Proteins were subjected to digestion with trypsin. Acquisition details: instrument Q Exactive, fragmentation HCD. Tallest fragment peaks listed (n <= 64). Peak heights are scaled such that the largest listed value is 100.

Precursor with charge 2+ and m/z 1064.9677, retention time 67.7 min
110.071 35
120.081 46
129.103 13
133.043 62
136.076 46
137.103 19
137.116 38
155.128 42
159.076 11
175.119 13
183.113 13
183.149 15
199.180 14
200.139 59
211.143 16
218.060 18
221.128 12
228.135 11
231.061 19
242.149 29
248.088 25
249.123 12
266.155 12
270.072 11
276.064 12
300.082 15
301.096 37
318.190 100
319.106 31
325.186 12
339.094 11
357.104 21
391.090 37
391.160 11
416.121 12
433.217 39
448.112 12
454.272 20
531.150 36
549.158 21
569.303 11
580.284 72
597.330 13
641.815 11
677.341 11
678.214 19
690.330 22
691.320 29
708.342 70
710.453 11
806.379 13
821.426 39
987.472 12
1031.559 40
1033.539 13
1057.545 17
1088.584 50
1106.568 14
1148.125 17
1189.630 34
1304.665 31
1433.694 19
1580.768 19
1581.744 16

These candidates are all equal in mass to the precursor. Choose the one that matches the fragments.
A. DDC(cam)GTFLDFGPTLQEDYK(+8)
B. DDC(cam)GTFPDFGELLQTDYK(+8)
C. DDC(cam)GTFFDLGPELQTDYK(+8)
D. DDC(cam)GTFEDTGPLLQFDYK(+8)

D, DDC(cam)GTFEDTGPLLQFDYK(+8). Count the b and y ions that match: 10 for A, 9 for B, 9 for C and 16 for D.

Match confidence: firm
Assigned peaks: 120.08 (imm F), 133.04 (imm C(cam)), 136.08 (imm Y), 137.12 (y1-H2O), 155.13 (y1), 159.08 (int GT), 183.15 (int PL-CO), 211.14 (int PL), 218.06 (int C(cam)G), 221.13 (int TF-CO), 231.06 (b2), 242.15 (int LQ), 249.12 (int TF), 276.06 (int DC(cam)), 301.10 (int C(cam)GT-H2O), 318.19 (y2), 319.11 (int C(cam)GT), 391.09 (b3), 391.16 (int QFD), 433.22 (y3), 448.11 (b4), 531.15 (b5-H2O), 549.16 (b5), 580.28 (y4), 678.21 (b6-H2O), 690.33 (y5-H2O), 691.32 (y5-NH3), 708.34 (y5), 821.43 (y6), 1031.56 (y8), 1088.58 (y9), 1189.63 (y10), 1304.67 (y11), 1433.69 (y12), 1580.77 (y13)